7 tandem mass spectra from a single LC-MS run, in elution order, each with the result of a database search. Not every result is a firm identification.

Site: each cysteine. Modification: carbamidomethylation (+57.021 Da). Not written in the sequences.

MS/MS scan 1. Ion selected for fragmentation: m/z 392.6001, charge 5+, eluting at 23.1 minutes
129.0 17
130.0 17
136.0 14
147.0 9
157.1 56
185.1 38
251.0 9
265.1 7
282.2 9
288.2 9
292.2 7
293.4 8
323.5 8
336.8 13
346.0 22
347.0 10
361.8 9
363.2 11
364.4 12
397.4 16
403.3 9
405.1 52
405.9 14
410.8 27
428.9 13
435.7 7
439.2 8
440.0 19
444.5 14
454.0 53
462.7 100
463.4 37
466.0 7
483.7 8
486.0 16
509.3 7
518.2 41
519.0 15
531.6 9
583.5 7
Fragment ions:
129.0	y1-H2O
136.0	immonium Y
147.0	y1
157.1	a2
185.1	b2
397.4	b7^2
403.3	y3
454.0	b8^2
462.7	y7^2
509.3	b9-H2O^2
518.2	y4
Best match: ALEHKVDLEDYKN[Deamidated]QQK (confidence 65%); alternatively ALEHKVDLEDYKNQQ[Deamidated]K (confidence 15%); alternatively ALEHKVDLEDYKNQ[Deamidated]QK (confidence 15%)
Localization is not certain.

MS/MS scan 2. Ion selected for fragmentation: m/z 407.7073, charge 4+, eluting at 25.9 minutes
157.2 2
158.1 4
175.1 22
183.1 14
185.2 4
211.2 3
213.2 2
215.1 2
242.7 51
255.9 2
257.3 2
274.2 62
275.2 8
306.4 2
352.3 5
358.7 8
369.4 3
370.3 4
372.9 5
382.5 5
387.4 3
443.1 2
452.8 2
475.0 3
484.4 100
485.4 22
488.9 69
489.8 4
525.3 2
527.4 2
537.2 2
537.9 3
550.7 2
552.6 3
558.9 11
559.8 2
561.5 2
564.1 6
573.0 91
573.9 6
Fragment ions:
158.1	y1-NH3
175.1	y1
242.7	y4^2
274.2	y2
387.4	y3
484.4	y4
485.4	y4 isotope
488.9	b8^2
552.6	y10^2
573.0	b10^2
Best match: CKVHNEGLPAPIVR with a calcium ion in place of two protons (+37.947 Da) (unlocalised) (confidence 90%)

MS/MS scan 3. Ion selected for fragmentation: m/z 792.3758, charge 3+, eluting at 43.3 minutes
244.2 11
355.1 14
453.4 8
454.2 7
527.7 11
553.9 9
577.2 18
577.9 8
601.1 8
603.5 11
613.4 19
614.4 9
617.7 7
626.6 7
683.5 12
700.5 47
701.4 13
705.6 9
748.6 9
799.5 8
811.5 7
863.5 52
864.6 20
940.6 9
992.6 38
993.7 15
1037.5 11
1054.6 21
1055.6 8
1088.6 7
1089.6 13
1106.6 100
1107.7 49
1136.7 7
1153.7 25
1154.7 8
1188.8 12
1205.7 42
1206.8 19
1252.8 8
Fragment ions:
244.2	b2
355.1	b3-NH3
453.4	b4-H2O
553.9	y9^2
603.5	y10^2
613.4	y5
614.4	y5 isotope
626.6	b11-H2O^2
683.5	y6-NH3 or b12-H2O^2
700.5	y6
701.4	y6 isotope
811.5	b7-NH3
863.5	y7
864.6	y7 isotope
992.6	y8
993.7	y8 isotope
1054.6	b9-NH3
1055.6	b9-NH3 isotope
1088.6	y9-H2O
1089.6	y9-NH3
1106.6	y9
1107.7	y9 isotope
1205.7	y10
1206.8	y10 isotope
Best match: QN[Deamidated]QVKDNENVVNEYSSHLEK (confidence 70%); alternatively QNQ[Deamidated]VKDNENVVNEYSSHLEK (confidence 10%)
Localization is not certain.

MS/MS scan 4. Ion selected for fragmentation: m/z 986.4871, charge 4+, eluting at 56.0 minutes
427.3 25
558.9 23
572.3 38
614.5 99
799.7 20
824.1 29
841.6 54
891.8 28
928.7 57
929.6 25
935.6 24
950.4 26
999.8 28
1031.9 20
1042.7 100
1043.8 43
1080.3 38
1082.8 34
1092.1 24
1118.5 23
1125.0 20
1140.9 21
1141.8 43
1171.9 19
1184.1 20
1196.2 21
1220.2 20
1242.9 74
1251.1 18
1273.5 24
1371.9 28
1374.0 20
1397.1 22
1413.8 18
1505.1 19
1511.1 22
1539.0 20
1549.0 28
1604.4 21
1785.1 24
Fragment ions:
572.3	b5
614.5	y5
841.6	y7
928.7	y8
929.6	y8 isotope
1042.7	y9
1043.8	y9 isotope
1080.3	b18^2
1125.0	y28^3
1141.8	y10
1242.9	y11
1371.9	y12
1785.1	y15
Best match: DNENVVNEYSSHLEKHQLYIHETVNSNIPTKLR with a sodium ion in place of a proton (+21.982 Da) (unlocalised) (confidence 40%)

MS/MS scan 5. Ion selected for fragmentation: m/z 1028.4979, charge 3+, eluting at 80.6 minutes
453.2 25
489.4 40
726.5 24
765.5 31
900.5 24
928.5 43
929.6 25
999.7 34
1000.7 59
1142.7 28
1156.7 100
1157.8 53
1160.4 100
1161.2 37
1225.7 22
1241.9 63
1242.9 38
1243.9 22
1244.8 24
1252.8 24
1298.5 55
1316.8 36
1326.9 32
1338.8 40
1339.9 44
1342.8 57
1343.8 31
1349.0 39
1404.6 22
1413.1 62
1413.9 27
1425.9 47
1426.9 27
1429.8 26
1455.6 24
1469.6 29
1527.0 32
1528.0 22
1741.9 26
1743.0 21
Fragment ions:
489.4	y4
765.5	y6
900.5	a8
928.5	b8
929.6	b8 isotope
999.7	y26^3
1156.7	b10
1157.8	b10 isotope
1160.4	b21^2
1225.7	b11-H2O
1241.9	b22^2
1298.5	b23^2
1338.8	y11
1339.9	b24-H2O^2
1342.8	b12
1343.8	b12 isotope
1349.0	b24^2
1413.1	b25^2
1425.9	y12
1426.9	y12 isotope
1429.8	b13
1469.6	b26^2
1527.0	y13
1528.0	y13 isotope
1741.9	y15
1743.0	y15 isotope
Best match: SVEDLRNNVESVSQTSSSTFEYITQLK, carrying a sodium ion in place of a proton (+21.982 Da) at an undetermined site (confidence 90%)

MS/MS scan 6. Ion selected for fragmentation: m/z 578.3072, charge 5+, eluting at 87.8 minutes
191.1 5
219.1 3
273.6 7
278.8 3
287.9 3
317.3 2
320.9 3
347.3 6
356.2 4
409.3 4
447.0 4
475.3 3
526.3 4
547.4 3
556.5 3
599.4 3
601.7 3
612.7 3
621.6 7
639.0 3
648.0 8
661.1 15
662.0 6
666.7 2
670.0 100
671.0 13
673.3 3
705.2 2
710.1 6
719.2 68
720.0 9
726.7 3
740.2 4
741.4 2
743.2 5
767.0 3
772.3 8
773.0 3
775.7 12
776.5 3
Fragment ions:
191.1	a2
219.1	b2
475.3	b4
719.2	b13^2
772.3	b7 or y21^3
775.7	b14^2 or y7
Best match: FAQKVPTAHLEDVLPLAEDITTILSK and a calcium ion in place of two protons (+37.947 Da), position not fixed by the fragments (confidence 90%)

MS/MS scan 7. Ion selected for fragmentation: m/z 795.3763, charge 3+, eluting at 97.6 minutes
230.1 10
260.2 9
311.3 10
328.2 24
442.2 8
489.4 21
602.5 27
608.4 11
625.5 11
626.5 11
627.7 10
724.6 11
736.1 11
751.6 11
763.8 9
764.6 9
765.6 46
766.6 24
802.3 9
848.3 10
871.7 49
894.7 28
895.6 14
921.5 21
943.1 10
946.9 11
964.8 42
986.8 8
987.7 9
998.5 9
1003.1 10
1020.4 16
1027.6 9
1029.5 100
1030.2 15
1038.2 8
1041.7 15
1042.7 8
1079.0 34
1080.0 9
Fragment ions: nothing assigned
Best match: unassigned

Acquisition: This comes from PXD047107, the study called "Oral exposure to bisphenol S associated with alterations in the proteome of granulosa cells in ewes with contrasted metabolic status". The biological source of the sample is Ovis aries. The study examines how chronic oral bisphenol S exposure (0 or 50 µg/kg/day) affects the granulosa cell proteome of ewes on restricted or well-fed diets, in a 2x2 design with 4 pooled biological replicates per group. Conditions of this sample: strain: Ile-de-France; material: granulosa cells from preovulatory follicles; fraction: gel band 2. Proteolytic enzyme: trypsin. Data were collected on LTQ Orbitrap Velos. Fragments were measured at unit resolution, so match them within 0.5 m/z.